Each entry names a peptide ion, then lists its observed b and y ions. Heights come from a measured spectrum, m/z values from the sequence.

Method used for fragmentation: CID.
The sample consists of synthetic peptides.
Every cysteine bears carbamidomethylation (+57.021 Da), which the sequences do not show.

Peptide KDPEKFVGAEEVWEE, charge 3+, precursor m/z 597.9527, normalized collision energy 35
277.103 = 6 "y2"
422.732 = 1 "b7 2+"
463.182 = 10 "y3"
486.761 = 1 "b9 2+"
562.251 = 3 "y4"
615.804 = 3 "b11 2+"
665.338 = 58 "b12 2+"
758.378 = 100 "b13 2+"
822.899 = 94 "b14 2+"

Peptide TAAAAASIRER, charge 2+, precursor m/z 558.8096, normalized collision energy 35
173.092 = 12 "b2"
175.119 = 46 "y1"
244.129 = 22 "b3"
304.162 = 13 "y2"
315.166 = 12 "b4"
330.693 = 9 "y5 2+"
366.212 = 8 "y6 2+"
386.203 = 14 "b5"
401.730 = 13 "y7 2+"
407.233 = 2 "b9 2+"
437.249 = 27 "y8 2+"
457.241 = 11 "b6"
460.263 = 11 "y3"
471.754 = 7 "b10 2+"
472.767 = 61 "y9 2+"
508.286 = 12 "y10 2+"
544.273 = 76 "b7"
573.347 = 8 "y4"
657.357 = 4 "b8"
660.379 = 30 "y5"
731.416 = 24 "y6"
802.453 = 22 "y7"
813.458 = 17 "b9"
873.490 = 5 "y8"
942.500 = 100 "b10"
944.527 = 4 "y9"

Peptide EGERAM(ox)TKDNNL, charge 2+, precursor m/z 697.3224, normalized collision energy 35
316.114 = 4 "b3"
352.682 = 4 "y6 2+"
360.188 = 11 "y3"
460.219 = 6 "b8 2+"
461.719 = 6 "y8 2+"
472.215 = 15 "b4"
475.215 = 2 "y4"
517.732 = 9 "b9 2+"
539.769 = 34 "y9 2+"
543.252 = 19 "b5"
574.754 = 62 "b10 2+"
603.310 = 15 "y5"
604.290 = 23 "y10 2+"
631.775 = 68 "b11 2+"
632.801 = 100 "y11 2+"
690.288 = 36 "b6"
704.357 = 11 "y6"
791.335 = 28 "b7"
851.393 = 6 "y7"
919.430 = 49 "b8"
922.430 = 11 "y8"
1034.457 = 38 "b9"
1078.531 = 15 "y9"
1148.500 = 9 "b10"

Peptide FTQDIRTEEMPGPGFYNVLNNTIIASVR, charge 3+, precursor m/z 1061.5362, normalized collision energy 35
361.219 = 2 "y3"
432.257 = 5 "y4"
492.209 = 2 "b4"
545.341 = 8 "y5"
626.287 = 1 "b10 2+"
657.380 = 1 "y12 2+"
658.425 = 4 "y6"
674.814 = 1 "b11 2+"
738.912 = 1 "y13 2+"
751.851 = 2 "b13 2+"
759.472 = 4 "y7"
761.394 = 3 "b6"
780.362 = 2 "b14 2+"
812.446 = 1 "y14 2+"
840.957 = 2 "y15 2+"
853.896 = 6 "b15 2+"
862.442 = 4 "b7"
873.515 = 7 "y8"
889.483 = 12 "y16 2+"
917.994 = 3 "y17 2+"
935.427 = 10 "b16 2+"
966.521 = 100 "y18 2+"
987.558 = 17 "y9"
991.484 = 7 "b8"
992.449 = 7 "b17 2+"
1032.041 = 15 "y19 2+"
1041.983 = 28 "b18 2+"
1096.562 = 2 "y20 2+"
1098.525 = 8 "b19 2+"
1100.642 = 22 "y10"
1120.527 = 8 "b9"
1155.547 = 5 "b20 2+"
1161.083 = 2 "y21 2+"
1199.711 = 5 "y11"
1211.607 = 3 "y22 2+"
1212.568 = 5 "b21 2+"
1251.567 = 47 "b10"
1263.092 = 3 "b22 2+"
1289.658 = 7 "y23 2+"
1313.754 = 10 "y12"
1319.634 = 9 "b23 2+"
1346.200 = 3 "y24 2+"
1348.620 = 1 "b11"
1376.176 = 4 "b24 2+"
1403.713 = 5 "y25 2+"
1405.642 = 7 "b12"
1411.695 = 9 "b25 2+"
1455.211 = 2 "b26 2+"
1467.743 = 1 "y26 2+"
1476.817 = 5 "y13"
1504.745 = 3 "b27 2+"
1518.266 = 1 "y27 2+"
1559.716 = 2 "b14"
1706.784 = 2 "b15"

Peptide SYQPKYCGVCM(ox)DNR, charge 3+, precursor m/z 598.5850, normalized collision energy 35
251.103 = 12 "b2"
289.162 = 5 "y2"
356.131 = 10 "y5 2+"
379.161 = 10 "b3"
404.189 = 3 "y3"
405.665 = 2 "y6 2+"
434.176 = 2 "y7 2+"
492.716 = 2 "b8 2+"
514.191 = 2 "y8 2+"
542.250 = 20 "b9 2+"
551.224 = 6 "y4"
622.265 = 2 "b10 2+"
659.771 = 2 "y10 2+"
695.783 = 2 "b11 2+"
708.297 = 100 "y11 2+"
711.255 = 28 "y5"
753.297 = 2 "b12 2+"
772.326 = 65 "y12 2+"
810.323 = 2 "y6"
867.345 = 3 "y7"
927.403 = 1 "b7"
984.424 = 3 "b8"
1083.493 = 3 "b9"

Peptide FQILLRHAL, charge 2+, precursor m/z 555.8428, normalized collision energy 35
203.139 = 3 "y2"
276.134 = 48 "b2"
340.198 = 7 "y3"
361.737 = 1 "y6 2+"
386.247 = 1 "b6 2+"
389.218 = 21 "b3"
418.279 = 15 "y7 2+"
454.777 = 37 "b7 2+"
482.309 = 14 "y8 2+"
490.295 = 100 "b8 2+"
496.299 = 33 "y4"
502.302 = 9 "b4"
609.383 = 33 "y5"
615.386 = 3 "b5"
722.467 = 55 "y6"
771.488 = 17 "b6"
835.551 = 71 "y7"
908.547 = 12 "b7"

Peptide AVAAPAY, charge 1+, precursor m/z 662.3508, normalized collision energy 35
242.150 = 2 "b3"
253.118 = 2 "y2"
313.187 = 4 "b4"
350.171 = 100 "y3"
410.240 = 4 "b5"
421.208 = 13 "y4"
481.277 = 16 "b6"
492.245 = 7 "y5"

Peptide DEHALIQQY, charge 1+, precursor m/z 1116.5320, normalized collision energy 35
382.136 = 22 "b3"
438.198 = 5 "y3"
453.173 = 55 "b4"
551.282 = 3 "y4"
566.257 = 100 "b5"
664.366 = 3 "y5"
679.341 = 98 "b6"
735.404 = 3 "y6"
807.400 = 39 "b7"
872.462 = 11 "y7"
935.458 = 44 "b8"

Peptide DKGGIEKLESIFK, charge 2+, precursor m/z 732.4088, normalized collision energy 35
244.129 = 1 "b2"
294.181 = 10 "y2"
407.265 = 2 "y3"
471.256 = 4 "b5"
485.764 = 1 "b9 2+"
494.297 = 13 "y4"
582.337 = 4 "y10 2+"
585.822 = 1 "b11 2+"
600.299 = 5 "b6"
610.848 = 35 "y11 2+"
623.340 = 7 "y5"
659.356 = 2 "b12 2+"
674.895 = 100 "y12 2+"
736.424 = 5 "y6"
841.478 = 4 "b8"
864.519 = 13 "y7"
970.520 = 11 "b9"
993.562 = 18 "y8"
1057.552 = 3 "b10"
1106.646 = 3 "y9"
1163.667 = 5 "y10"
1170.636 = 14 "b11"
1220.688 = 18 "y11"
1317.705 = 7 "b12"

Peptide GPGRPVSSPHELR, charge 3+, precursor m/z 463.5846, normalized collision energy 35
175.119 = 5 "y1"
277.656 = 36 "y4 2+"
282.666 = 17 "b6 2+"
288.203 = 43 "y2"
326.182 = 100 "y5 2+"
368.204 = 10 "b4"
369.698 = 17 "y6 2+"
413.214 = 5 "y7 2+"
417.246 = 45 "y3"
418.225 = 19 "b9 2+"
486.754 = 21 "b10 2+"
511.275 = 7 "y9 2+"
551.275 = 48 "b11 2+"
554.305 = 50 "y4"
564.325 = 17 "b6"
607.817 = 5 "b12 2+"
617.836 = 36 "y11 2+"
651.357 = 62 "y5"
666.363 = 5 "y12 2+"
738.389 = 43 "y6"
825.421 = 7 "y7"

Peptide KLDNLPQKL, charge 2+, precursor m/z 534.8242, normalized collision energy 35
242.186 = 14 "b2"
243.158 = 10 "y4 2+"
260.197 = 36 "y2"
292.674 = 3 "b5 2+"
341.200 = 2 "b6 2+"
356.721 = 2 "y6 2+"
357.213 = 28 "b3"
388.255 = 11 "y3"
405.229 = 7 "b7 2+"
469.277 = 31 "b8 2+"
471.256 = 8 "b4"
485.308 = 83 "y4"
584.340 = 70 "b5"
598.392 = 11 "y5"
681.393 = 11 "b6"
712.435 = 29 "y6"
809.452 = 100 "b7"
827.462 = 35 "y7"
937.547 = 13 "b8"
940.546 = 34 "y8"

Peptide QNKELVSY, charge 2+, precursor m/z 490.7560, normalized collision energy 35
182.081 = 68 "y1"
243.109 = 16 "b2"
250.627 = 9 "b4 2+"
269.113 = 100 "y2"
356.703 = 6 "b6 2+"
368.182 = 13 "y3"
369.705 = 3 "y6 2+"
371.204 = 3 "b3"
400.219 = 25 "b7 2+"
481.266 = 47 "y4"
500.246 = 3 "b4"
610.308 = 4 "y5"
613.330 = 17 "b5"
712.399 = 87 "b6"
738.403 = 43 "y6"
799.431 = 59 "b7"

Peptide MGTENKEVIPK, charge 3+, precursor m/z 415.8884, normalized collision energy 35
189.069 = 2 "b2"
244.166 = 7 "y2"
357.250 = 3 "y3"
395.674 = 1 "b7 2+"
456.318 = 3 "y4"
529.298 = 8 "y9 2+"
550.276 = 6 "b10 2+"
557.809 = 100 "y10 2+"
585.361 = 7 "y5"